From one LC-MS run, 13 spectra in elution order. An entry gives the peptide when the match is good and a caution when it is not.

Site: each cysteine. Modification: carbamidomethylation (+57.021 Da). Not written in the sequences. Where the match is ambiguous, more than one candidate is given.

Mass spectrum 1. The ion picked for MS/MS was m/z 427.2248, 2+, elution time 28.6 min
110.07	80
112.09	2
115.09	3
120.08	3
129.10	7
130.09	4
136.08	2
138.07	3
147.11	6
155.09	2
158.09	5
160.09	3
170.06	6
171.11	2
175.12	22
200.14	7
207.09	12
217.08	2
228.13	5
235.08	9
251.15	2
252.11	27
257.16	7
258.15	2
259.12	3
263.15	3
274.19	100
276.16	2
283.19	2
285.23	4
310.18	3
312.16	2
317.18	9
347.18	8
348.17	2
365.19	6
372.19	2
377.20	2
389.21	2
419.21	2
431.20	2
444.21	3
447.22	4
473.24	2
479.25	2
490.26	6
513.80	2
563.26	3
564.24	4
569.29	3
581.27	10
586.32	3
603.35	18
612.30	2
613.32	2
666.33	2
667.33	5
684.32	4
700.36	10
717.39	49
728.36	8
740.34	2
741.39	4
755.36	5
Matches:
  GLSHHFR, very low
Labelled peaks: immonium H 110.07, immonium R-NH3 112.09, immonium F 120.08, y1-NH3 158.09, b2 171.11, y1 175.12, b3 258.15
Another precursor seems to contribute: HNITDVR (2+, m/z 427.73): b2 252.11, y2 274.19, b3 365.19, y3 389.21, y4 490.26, b5 581.27, y5 603.35, y6 717.39

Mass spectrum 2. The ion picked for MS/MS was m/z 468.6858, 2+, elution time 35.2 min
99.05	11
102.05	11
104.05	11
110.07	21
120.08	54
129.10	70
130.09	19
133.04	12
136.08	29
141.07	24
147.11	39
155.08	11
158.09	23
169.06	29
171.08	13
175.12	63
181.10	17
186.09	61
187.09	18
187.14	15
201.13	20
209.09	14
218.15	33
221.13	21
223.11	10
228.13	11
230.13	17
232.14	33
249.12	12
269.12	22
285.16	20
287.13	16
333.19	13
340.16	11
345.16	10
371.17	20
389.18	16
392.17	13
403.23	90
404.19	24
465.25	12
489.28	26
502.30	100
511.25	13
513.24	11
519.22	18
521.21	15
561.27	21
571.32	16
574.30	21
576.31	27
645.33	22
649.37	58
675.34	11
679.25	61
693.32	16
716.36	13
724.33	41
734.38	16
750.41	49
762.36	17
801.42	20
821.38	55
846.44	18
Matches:
  AWCDGDGR, high
Chemical formula: C37H53N13O14S; Mass error: +1.6 ppm
Labelled peaks: immonium C(cam) 133.04, y1-NH3 158.09, y1 175.12, a2 230.13, y2 232.14, y4 404.19, y5 519.22, y6 679.25
Another precursor seems to contribute: ANTFVGQAK (2+, m/z 468.25): y1 147.11, b2 186.09, y2 218.15, b3 287.13, y4 403.23, y5 502.30, y6 649.37, y7 750.41

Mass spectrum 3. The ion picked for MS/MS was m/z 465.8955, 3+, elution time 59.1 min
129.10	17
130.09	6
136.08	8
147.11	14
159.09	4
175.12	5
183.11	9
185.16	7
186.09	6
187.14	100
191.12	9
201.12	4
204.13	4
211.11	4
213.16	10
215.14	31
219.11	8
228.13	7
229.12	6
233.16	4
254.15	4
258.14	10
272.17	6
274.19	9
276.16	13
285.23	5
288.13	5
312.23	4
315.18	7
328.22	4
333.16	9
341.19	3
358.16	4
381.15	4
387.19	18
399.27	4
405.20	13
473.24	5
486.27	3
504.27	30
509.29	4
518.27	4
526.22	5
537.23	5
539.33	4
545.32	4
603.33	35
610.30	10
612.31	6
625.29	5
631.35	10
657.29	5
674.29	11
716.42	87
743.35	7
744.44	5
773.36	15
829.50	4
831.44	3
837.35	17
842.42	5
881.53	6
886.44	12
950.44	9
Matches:
  LNAFLYHNEM[+15.9949]K, high
Chemical formula: C63H94N16O18S; Mass error: -0.4 ppm
Labelled peaks: y1-H2O 129.10, y1-NH3 130.09, immonium Y 136.08, y1 147.11, b2-NH3 211.11, b2 228.13, y4-CH4SO 473.24, y4 537.23, y5-CH4SO 610.30, b10++ 625.29, y5 674.29, y6-CH4SO 773.36, y6 837.35, b7-NH3 842.42, y7-CH4SO 886.44, y7 950.44

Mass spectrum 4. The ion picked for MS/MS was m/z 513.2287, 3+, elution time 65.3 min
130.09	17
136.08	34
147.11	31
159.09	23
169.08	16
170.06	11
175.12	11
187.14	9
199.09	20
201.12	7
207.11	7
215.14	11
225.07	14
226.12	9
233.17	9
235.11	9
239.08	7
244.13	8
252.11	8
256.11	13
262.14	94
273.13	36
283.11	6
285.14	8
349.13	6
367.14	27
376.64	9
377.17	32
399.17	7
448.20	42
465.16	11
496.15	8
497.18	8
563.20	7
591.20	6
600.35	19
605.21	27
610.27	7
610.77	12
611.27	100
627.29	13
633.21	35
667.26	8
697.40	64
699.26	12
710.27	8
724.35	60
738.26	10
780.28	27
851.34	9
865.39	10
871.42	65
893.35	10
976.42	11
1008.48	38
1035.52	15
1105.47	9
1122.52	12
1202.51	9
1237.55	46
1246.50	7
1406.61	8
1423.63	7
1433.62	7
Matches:
  NWDNHFIYADDK, very high
Chemical formula: C70H92N18O22; Mass error: +0.6 ppm
Labelled peaks: y1-NH3 130.09, immonium Y 136.08, y1 147.11, immonium W 159.09, int(YA-CO) 207.11, int(YA) 235.11, y2-H2O 244.13, int(NH) 252.11, y2 262.14, a2 273.13, int(HF) 285.14, int(DNH) 367.14, y3 377.17, y4 448.20, int(YADD) 465.16, y10-H2O++ 610.27, y10-NH3++ 610.77, y5 611.27, b5 667.26, y6 724.35, y7 871.42, y8 1008.48, y9 1122.52, y10 1237.55, y11-NH3 1406.61, y11 1423.63

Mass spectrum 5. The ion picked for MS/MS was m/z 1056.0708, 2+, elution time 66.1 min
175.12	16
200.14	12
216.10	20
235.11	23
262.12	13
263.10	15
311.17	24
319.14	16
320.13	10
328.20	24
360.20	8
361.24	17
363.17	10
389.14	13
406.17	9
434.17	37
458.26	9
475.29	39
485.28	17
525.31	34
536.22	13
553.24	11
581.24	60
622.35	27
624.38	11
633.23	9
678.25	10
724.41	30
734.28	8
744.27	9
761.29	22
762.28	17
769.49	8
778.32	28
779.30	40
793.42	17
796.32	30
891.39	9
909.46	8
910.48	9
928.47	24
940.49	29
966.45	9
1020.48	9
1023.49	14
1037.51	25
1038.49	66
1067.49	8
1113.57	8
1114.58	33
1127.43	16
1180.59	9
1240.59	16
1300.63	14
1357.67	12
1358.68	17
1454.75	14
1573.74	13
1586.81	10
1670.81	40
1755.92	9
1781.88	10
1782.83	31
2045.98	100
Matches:
  KVQSTITLDGDDTLVHIQK, high
Chemical formula: C91H155N25O32; Mass error: +0.0 ppm
Labelled peaks: y4 525.31, y5 624.38, b17-NH3++ 910.48, y11 1240.59, b13-NH3 1357.67, b13-NH3 isotope 1358.68, y13 1454.75, b15 1586.81, y16 1755.92

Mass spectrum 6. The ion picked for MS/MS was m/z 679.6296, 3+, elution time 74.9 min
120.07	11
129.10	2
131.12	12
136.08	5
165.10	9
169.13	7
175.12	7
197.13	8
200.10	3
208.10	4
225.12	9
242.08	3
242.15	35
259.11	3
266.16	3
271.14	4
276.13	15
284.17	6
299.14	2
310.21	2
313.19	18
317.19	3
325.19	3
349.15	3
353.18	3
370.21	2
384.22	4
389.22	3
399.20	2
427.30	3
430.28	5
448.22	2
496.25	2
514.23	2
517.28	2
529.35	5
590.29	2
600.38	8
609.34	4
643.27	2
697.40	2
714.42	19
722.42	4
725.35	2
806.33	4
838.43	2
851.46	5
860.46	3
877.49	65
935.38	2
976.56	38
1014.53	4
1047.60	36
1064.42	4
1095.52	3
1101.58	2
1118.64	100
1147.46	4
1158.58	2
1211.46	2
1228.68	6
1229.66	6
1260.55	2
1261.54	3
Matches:
  SM[+15.9949]EGYPFNPCLSEAQYK, low
Labelled peaks: y1-H2O 129.10, immonium Y 136.08, y6 725.35, y7 838.43, y9 1095.52
Another precursor seems to contribute: LQAAVYNAVLAAR (2+, m/z 680.39): y1 175.12, b2 242.15, b3 313.19, y3 317.19, b4 384.22, y4 430.28, y5 529.35, y6 600.38, y7 714.42, y8 877.49, y9 976.56, y10 1047.60, y11 1118.64

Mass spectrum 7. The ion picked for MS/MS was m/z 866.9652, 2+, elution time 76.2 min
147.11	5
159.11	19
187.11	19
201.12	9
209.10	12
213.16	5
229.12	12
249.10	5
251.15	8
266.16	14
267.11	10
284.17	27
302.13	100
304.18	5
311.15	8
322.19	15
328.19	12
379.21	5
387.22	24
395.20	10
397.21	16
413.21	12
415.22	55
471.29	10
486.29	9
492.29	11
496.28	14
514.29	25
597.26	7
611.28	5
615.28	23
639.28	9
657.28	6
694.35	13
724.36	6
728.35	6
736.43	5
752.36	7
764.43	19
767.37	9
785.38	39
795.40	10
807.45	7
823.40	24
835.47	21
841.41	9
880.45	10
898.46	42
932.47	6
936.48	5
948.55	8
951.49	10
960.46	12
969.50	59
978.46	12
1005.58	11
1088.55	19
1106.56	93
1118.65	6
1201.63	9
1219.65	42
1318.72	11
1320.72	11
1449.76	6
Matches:
  SVDLVIHALGISDEHK, very high
Chemical formula: C76H125N21O25; Mass error: +0.2 ppm
Labelled peaks: y1 147.11, a2 159.11, b2 187.11, int(IS) 201.12, int(HA) 209.10, int(LV) 213.16, int(DL) 229.12, int(EH-H2O) 249.10, int(IH) 251.15, y2-H2O 266.16, int(EH) 267.11, y2 284.17, b3 302.13, int(IHA) 322.19, int(VDL) 328.19, int(HALG) 379.21, a4 387.22, y3-H2O 395.20, b4-H2O 397.21, y3 413.21, b4 415.22, a5 486.29, b5-H2O 496.28, b5 514.29, y5-H2O 597.26, y5 615.28, y6 728.35, b7 764.43, y7-H2O 767.37, y7 785.38, b8 835.47, y8-H2O 880.45, y8 898.46, b9 948.55, y9-H2O 951.49, y9 969.50, b10 1005.58, y10-H2O 1088.55, y10 1106.56, b11 1118.65, y11-H2O 1201.63, y11 1219.65, y12 1318.72, b13 1320.72, b14 1449.76

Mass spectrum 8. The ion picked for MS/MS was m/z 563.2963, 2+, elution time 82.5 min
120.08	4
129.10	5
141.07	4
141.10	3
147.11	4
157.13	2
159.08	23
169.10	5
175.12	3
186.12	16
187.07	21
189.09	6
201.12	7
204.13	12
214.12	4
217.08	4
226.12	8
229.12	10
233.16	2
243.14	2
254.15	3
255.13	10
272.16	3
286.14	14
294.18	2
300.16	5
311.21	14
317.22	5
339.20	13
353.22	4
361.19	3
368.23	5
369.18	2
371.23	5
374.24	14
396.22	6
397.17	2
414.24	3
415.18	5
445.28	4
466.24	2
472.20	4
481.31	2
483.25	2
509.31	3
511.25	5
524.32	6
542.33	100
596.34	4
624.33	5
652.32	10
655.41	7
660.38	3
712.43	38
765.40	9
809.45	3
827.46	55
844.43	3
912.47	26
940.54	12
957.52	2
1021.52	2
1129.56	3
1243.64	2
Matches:
  NVFIWYQR, high
Chemical formula: C55H76N14O12; Mass error: +1.2 ppm
Labelled peaks: immonium F 120.08, y1 175.12, a2 186.12, b2 214.12, b3 361.19, y3 466.24, y4 652.32, y5 765.40, y6 912.47

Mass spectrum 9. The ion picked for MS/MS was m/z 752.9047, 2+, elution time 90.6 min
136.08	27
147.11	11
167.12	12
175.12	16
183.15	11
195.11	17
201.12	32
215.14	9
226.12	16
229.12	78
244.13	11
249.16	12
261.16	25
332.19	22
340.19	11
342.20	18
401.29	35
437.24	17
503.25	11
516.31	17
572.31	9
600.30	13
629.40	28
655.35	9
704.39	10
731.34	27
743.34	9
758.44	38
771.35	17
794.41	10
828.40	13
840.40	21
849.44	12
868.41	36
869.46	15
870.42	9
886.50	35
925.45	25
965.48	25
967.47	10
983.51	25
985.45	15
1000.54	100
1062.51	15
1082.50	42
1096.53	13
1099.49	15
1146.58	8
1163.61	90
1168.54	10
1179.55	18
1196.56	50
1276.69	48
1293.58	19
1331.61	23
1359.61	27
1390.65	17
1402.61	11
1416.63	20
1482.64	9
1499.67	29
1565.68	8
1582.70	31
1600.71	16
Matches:
  VELYNQELDLLR, very high
Chemical formula: C67H109N17O22; Mass error: +1.0 ppm
Labelled peaks: immonium Y 136.08, y1 175.12, a2 201.12, b2 229.12, b3 342.20, y3 401.29, y4 516.31, y5 629.40, y6 758.44, y7 886.50, y8-NH3 983.51, y8 1000.54, y9-NH3 1146.58, y9 1163.61, y10 1276.69

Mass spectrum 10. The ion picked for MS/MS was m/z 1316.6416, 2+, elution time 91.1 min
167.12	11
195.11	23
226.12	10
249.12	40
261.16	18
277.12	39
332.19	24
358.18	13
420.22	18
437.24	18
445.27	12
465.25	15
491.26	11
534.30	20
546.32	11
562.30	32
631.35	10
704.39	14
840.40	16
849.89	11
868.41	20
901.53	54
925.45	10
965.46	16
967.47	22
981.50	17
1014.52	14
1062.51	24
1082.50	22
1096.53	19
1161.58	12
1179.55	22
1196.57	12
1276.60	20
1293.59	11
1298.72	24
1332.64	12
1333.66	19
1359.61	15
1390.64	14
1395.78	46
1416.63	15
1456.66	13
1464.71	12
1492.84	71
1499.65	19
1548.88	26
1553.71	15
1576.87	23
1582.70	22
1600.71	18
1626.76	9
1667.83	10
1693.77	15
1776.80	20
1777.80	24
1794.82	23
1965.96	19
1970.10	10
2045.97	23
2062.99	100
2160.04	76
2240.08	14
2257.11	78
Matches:
  EFVPPPPIEYMHVDNYGTTIANK, very high
Chemical formula: C121H178N28O36S; Mass error: +0.3 ppm
Labelled peaks: a2 249.12, y2 261.16, b2 277.12, y3 332.19, b3-H2O 358.18, int(PPIE) 437.24, y4 445.27, y5 546.32, int(PPPPIE) 631.35, y7 704.39, y9 981.50, y10 1096.53, y12 1332.64, y14 1626.76, y17 1965.96, y18-NH3 2045.97, y18 2062.99, y19 2160.04, y20-NH3 2240.08, y20 2257.11

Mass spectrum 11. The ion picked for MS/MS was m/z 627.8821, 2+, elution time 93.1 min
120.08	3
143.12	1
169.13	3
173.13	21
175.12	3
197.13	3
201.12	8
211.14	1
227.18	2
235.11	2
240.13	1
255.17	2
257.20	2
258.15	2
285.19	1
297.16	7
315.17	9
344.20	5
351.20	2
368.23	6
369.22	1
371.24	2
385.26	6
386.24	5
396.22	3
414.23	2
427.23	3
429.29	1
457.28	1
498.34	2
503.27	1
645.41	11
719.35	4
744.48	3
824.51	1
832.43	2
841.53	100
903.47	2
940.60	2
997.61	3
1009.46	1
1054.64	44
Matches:
  TVGGVPVFIPLR, very high
Chemical formula: C60H99N15O14; Mass error: +0.0 ppm
Labelled peaks: immonium F 120.08, int(VP-CO) 169.13, a2 173.13, y1 175.12, int(VP) 197.13, b2 201.12, int(IP) 211.14, b3-H2O 240.13, b3 258.15, b4-H2O 297.16, b4 315.17, int(PVF) 344.20, y3-NH3 368.23, y3 385.26, a5 386.24, b5-H2O 396.22, b5 414.23, int(PVFI) 457.28, y4 498.34, y5 645.41, y6 744.48, y7-NH3 824.51, y7 841.53, y8 940.60, y9 997.61, y10 1054.64
Another precursor seems to contribute: AVCMLSNTTAISEAWAR (3+, m/z 627.64): y4 503.27, y6 719.35, y7 832.43, y8 903.47

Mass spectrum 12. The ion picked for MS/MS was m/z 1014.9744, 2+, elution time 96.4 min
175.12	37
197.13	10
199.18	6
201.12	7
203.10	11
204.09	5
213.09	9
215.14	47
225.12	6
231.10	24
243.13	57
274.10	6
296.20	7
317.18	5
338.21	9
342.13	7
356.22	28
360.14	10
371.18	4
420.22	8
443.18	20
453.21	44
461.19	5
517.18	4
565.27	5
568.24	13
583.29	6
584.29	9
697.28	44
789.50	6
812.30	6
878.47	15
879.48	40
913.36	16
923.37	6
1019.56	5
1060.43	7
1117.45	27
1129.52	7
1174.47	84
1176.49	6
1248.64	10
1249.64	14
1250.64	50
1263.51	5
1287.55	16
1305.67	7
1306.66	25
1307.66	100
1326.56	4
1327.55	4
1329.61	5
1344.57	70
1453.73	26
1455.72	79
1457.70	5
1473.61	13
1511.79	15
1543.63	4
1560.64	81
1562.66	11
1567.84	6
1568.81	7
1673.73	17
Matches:
  EILISEGLGGFTDEDYDR, very high
Chemical formula: C88H133N21O34; Mass error: +0.9 ppm
Labelled peaks: y1 175.12, int(IS) 201.12, a2 215.14, b2-H2O 225.12, b2 243.13, int(SEG) 274.10, b3-H2O 338.21, b3 356.22, y3 453.21, y4 568.24, y5 697.28, y6 812.30, y7 913.36, y8 1060.43, y9 1117.45, y10 1174.47, y11 1287.55, y12-H2O 1326.56, y12-NH3 1327.55, y12 1344.57, y13 1473.61, y14-NH3 1543.63, y14 1560.64, y15 1673.73

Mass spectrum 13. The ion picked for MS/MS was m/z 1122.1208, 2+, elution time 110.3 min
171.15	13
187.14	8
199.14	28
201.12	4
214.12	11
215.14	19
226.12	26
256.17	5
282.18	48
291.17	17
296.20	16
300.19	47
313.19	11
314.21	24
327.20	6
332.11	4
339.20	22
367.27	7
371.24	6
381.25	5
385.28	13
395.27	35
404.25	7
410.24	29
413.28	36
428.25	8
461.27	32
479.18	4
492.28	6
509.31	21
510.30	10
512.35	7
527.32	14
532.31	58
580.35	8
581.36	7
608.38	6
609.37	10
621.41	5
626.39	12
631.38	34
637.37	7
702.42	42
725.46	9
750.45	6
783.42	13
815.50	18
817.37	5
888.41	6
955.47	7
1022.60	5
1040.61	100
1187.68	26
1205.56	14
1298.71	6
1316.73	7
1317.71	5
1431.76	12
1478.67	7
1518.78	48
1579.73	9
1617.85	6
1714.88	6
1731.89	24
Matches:
  VVTLVNVSDEFPQIAVAGLGSK, very high
Chemical formula: C101H167N25O32; Mass error: +2.7 ppm
Labelled peaks: a2 171.15, int(TL-CO) 187.14, b2 199.14, int(VT) 201.12, int(VN) 214.12, int(TL) 215.14, int(PQ) 226.12, b3-H2O 282.18, y3 291.17, int(VTL-H2O) 296.20, b3 300.19, int(VNV) 313.19, int(VTL) 314.21, int(LVN) 327.20, int(SDE) 332.11, int(PQI) 339.20, a4 385.28, b4-H2O 395.27, y4 404.25, int(PQIA) 410.24, b4 413.28, int(TLVN) 428.25, y5 461.27, int(SDEF) 479.18, int(PQIAV) 509.31, b5 512.35, y6 532.31, int(PQIAVA) 580.35, b6-H2O 608.38, b6-NH3 609.37, b6 626.39, y7 631.38, y8 702.42, b7 725.46, y9 815.50, y11-H2O 1022.60, y11 1040.61, y12 1187.68, y13-H2O 1298.71, y13 1316.73, y14 1431.76, y15 1518.78, y16 1617.85, y17 1731.89

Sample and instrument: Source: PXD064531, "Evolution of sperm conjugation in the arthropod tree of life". Conditions of this sample: organism: Cuerna striata; material: spermatostyles (pooled from several males); extract: SDS-PAGE gel slice, in-gel tryptic digest; fraction: gel slice 3. Protein digestion was performed with trypsin. Instrument: Orbitrap Fusion Lumos.